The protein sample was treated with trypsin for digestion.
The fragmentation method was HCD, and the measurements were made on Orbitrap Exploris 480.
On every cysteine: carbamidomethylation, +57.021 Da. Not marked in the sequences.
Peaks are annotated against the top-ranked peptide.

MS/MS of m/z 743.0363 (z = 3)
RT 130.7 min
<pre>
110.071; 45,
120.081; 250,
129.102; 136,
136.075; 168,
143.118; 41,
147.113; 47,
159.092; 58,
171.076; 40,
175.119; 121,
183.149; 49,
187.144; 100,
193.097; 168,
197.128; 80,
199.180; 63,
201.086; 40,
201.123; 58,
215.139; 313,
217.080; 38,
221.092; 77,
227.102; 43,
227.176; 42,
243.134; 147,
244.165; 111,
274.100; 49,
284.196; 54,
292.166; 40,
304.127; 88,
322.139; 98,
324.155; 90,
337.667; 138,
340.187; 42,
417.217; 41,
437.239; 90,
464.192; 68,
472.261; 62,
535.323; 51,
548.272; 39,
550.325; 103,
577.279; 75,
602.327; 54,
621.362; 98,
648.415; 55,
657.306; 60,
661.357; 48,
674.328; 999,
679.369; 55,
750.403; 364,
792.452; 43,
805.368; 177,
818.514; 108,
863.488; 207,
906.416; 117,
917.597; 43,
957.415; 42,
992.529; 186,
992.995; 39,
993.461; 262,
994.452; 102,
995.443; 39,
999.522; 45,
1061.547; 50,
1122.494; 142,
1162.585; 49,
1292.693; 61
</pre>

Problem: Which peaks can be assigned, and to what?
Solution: 175.119 = y1 +R | 464.192 = y3 +CE | 577.279 = y4 +L | 674.328 = y5 +P | 337.667 = y5^2 | 805.368 = y6 +M | 906.416 = y7 +T | 993.461 = y8 +S | 1122.494 = y9 +E | 992.995 = y17^2 | 243.134 = b2 +EL | 340.187 = b3 +P | 437.239 = b4 +P | 679.369 = b6 +EL | 792.452 = b7 +L | 863.488 = b8 +A | 992.529 = b9 +E | 657.306 = y5-17 | 548.272 = b5-18 | 661.357 = b6-18 | 215.139 = a2 | 199.180 = int(LL-28) | 201.086 = int(AE) | 217.080 = int(ES) | 227.102 = int(PE) | 227.176 = int(LL) | 324.155 = int(PPE) | 550.325 = int(PPELL) | 621.362 = int(PPELLA)

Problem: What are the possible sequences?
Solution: ELPPELLAEIESTMPLCER, confident, 99%
Likely co-fragmented peptide: GYTLLSEGIDEMVGIIYKPK, charge 3, m/z 742.73; its peaks: 147.113 = y1 | 221.092 = b2 | 244.165 = y2 | 322.139 = b3 | 535.323 = y4 | 818.514 = y7 | 1292.693 = y11